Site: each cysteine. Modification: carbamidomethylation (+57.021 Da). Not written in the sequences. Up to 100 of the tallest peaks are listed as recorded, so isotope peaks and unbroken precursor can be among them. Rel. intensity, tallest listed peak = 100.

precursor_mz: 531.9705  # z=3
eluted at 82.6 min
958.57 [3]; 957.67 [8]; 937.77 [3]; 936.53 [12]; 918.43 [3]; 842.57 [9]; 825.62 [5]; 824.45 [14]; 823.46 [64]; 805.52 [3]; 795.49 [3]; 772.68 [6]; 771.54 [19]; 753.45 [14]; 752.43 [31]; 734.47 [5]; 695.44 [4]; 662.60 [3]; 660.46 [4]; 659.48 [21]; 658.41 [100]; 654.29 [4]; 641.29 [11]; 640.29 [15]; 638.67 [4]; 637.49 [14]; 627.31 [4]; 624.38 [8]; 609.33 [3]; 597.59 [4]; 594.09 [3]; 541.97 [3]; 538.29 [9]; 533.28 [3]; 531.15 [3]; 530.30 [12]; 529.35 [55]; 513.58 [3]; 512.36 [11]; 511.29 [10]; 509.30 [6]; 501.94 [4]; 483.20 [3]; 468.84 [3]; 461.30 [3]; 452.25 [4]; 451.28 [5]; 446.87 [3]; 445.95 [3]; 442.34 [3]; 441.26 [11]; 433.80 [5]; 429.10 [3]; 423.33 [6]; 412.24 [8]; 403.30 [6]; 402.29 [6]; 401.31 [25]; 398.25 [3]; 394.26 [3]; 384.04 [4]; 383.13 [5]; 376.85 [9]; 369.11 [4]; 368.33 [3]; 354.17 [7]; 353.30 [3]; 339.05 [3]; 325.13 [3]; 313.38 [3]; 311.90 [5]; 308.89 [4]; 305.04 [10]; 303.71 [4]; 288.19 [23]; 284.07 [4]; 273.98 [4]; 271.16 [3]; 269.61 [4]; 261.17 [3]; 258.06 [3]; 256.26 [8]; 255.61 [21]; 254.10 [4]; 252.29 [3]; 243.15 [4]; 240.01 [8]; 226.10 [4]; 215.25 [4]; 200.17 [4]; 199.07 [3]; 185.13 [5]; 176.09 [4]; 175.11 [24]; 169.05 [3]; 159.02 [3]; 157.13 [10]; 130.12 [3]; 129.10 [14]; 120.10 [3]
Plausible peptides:
1. KPQSPVDALEQLLR, probability 0.99
Modifications: none
Molecular formula: C70H120N20O22
Precursor error: +0.7 ppm
Share of listed intensity explained: 59%
Bonds covered: 12 of 13
Peak labels:
- 658.41: y5
- 823.46: b8
- 529.35: y4
- 752.43: b7
- 401.31: y3
- 175.11: y1
- 288.19: y2
- 659.48: y5 13C
- 771.54: y6
- 824.45: b8 13C
- 637.49: b6
- 530.30: y4 13C
- 936.53: b9
- 512.36: y4-NH3
- 441.26: b4
- 157.13: y1-H2O
- 511.29: y4-H2O
- 376.85: b7 2+
- 842.57: y7
- 538.29: b5
- 354.17: b3
- 772.68: y6 13C
- 402.29: y3 13C
- 226.10: b2
- 638.67: b6 13C
- 442.34: b4 13C

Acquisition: The sample was prepared from Methylorubrum extorquens PA1. Protein cleavage by trypsin. The instrument was Orbitrap Fusion, and the fragmentation method was HCD. MS2 resolution: low (0.5 m/z tolerance).